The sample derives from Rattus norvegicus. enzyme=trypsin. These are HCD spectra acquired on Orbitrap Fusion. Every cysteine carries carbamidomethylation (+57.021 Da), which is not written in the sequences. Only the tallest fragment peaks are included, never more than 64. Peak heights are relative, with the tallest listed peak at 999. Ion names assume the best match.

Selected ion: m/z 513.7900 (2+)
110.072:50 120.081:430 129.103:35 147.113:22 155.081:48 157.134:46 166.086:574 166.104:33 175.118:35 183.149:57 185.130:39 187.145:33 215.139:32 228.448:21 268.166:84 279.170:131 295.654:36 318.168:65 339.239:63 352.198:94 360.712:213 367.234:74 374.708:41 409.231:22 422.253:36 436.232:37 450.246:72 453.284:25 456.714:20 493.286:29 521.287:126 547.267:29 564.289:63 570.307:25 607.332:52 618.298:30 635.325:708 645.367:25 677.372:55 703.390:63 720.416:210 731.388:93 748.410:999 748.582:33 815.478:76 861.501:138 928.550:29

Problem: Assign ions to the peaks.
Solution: imm(H) 110.07, imm(F) 120.08, a2 157.13, y1 166.09, b2 185.13, y2 279.17, b6++ 318.17, b7++ 374.71, a4 422.25, int HANI 436.23, b4 450.25, a5 493.29, b5 521.29, a6 607.33, b6-NH3 618.30, b6 635.33, a7 720.42, b7-NH3 731.39, b7 748.41, b8 861.50

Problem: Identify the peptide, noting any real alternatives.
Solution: ALQHANILF (confidence 99%)